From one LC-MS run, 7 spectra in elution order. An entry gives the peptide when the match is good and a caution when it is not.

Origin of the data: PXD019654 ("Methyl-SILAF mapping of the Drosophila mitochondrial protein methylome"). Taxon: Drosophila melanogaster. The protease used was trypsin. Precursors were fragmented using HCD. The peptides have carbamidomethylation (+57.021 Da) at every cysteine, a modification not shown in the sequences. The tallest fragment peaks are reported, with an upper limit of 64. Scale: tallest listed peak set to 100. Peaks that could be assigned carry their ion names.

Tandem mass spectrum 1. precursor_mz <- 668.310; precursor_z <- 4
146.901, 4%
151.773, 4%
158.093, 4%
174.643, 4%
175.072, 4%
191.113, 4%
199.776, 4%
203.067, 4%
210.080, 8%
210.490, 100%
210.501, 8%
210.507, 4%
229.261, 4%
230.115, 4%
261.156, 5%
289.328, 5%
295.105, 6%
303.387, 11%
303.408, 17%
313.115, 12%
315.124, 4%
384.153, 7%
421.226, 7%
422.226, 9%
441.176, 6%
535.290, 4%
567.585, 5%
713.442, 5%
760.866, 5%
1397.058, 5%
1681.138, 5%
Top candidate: no confident match
Observed mass: 2669.211 Da

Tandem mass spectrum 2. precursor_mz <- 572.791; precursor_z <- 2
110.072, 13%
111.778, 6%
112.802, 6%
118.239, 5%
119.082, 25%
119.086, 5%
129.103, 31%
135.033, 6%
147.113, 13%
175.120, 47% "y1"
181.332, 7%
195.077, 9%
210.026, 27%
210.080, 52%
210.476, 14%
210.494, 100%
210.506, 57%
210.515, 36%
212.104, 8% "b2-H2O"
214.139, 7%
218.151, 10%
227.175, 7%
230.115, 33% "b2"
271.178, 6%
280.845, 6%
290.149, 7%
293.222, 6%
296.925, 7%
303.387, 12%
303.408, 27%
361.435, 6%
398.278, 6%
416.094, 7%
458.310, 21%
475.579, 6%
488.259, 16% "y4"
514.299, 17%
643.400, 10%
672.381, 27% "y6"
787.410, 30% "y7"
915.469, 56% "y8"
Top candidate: TQQDAINAQR
Match confidence: good, 90%
Next best: nothing close
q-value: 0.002; Organism: Drosophila melanogaster; Observed mass: 1143.567 Da

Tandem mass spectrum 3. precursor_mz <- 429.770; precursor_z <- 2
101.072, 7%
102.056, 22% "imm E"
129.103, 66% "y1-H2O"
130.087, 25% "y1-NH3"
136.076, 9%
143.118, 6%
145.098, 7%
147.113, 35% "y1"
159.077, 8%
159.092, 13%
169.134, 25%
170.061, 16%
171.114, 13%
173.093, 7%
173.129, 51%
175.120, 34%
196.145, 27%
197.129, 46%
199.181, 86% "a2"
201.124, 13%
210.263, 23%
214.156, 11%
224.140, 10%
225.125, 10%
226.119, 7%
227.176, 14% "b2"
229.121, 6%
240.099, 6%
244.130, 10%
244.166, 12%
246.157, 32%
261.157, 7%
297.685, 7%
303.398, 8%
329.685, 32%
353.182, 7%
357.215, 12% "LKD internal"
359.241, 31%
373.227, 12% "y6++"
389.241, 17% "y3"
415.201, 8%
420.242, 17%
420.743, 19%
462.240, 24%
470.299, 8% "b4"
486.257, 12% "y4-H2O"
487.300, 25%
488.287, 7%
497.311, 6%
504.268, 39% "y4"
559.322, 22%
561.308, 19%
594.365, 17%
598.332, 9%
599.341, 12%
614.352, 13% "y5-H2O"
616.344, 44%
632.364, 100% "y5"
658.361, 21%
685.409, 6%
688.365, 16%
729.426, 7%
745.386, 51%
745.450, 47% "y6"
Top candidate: LLKDLEK
Match confidence: good, 85%
Next best: nothing close
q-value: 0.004; Organism: Drosophila melanogaster; Observed mass: 857.525 Da
Likely also present: LGEAEIAR, 2+, precursor 429.74. Ions: b2 171.114, y1 175.120, y2 246.157, y3 359.241, y4 488.287, y5 559.322, y6 688.365, y7 745.386

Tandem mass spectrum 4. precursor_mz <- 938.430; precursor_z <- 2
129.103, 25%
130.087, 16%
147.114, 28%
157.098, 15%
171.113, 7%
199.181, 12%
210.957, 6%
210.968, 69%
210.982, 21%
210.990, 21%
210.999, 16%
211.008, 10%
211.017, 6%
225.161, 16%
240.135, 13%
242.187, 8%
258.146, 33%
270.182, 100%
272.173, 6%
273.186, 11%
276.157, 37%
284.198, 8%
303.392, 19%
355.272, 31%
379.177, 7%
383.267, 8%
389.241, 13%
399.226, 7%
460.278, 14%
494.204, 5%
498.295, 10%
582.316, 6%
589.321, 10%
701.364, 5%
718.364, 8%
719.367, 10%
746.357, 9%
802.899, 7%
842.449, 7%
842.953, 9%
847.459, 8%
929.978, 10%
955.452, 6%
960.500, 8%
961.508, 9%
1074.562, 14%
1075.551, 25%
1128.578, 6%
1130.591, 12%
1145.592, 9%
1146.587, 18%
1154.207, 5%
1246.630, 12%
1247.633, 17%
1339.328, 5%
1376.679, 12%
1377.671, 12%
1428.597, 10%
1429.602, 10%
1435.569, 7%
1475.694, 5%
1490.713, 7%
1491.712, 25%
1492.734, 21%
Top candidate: unknown
Observed mass: 1874.845 Da

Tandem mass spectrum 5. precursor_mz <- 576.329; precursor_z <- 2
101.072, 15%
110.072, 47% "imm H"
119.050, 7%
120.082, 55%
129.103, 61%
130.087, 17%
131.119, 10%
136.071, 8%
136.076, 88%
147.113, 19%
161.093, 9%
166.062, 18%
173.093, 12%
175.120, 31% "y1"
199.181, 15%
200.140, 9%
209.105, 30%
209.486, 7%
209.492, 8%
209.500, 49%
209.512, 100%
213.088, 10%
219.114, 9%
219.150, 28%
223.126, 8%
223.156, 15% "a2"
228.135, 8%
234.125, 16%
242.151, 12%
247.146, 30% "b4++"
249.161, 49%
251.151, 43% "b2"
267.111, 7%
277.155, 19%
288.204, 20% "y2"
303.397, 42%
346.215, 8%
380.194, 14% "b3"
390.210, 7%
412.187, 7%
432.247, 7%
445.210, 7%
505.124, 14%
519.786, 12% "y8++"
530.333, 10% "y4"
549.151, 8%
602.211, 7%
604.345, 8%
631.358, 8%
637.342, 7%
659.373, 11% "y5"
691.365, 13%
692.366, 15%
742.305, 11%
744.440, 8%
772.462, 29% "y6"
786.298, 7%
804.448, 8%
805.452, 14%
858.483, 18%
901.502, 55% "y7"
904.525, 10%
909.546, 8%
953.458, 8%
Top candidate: LHELELELR
Match confidence: good, 95%
Next best: nothing close
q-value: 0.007; Organism: Drosophila melanogaster; Observed mass: 1150.643 Da

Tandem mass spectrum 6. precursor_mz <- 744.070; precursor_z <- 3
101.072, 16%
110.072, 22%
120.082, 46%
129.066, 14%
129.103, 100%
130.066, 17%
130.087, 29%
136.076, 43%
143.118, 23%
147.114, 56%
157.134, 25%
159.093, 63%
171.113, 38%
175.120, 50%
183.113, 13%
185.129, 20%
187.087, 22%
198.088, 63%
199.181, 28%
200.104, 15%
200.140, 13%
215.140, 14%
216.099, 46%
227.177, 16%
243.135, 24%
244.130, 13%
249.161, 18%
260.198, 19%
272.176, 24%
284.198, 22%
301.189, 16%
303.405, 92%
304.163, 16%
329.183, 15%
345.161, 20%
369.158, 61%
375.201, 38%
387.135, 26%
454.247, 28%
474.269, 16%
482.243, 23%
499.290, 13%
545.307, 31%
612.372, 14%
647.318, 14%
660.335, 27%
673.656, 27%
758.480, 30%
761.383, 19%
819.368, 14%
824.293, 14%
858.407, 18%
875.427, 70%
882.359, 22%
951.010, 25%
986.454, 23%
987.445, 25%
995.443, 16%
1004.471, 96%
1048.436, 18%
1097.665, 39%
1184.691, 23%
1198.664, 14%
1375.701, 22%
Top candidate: unidentified
Observed mass: 2229.188 Da

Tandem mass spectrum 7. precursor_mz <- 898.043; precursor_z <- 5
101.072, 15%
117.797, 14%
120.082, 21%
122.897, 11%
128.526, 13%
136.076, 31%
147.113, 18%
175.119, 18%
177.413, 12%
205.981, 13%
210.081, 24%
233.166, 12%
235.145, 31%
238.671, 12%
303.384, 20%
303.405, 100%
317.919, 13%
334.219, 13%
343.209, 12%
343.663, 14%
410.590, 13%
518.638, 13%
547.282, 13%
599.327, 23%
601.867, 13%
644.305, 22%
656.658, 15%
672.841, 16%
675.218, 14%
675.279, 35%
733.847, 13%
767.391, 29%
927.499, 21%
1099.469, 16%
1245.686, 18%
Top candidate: no reliable match
Observed mass: 4485.179 Da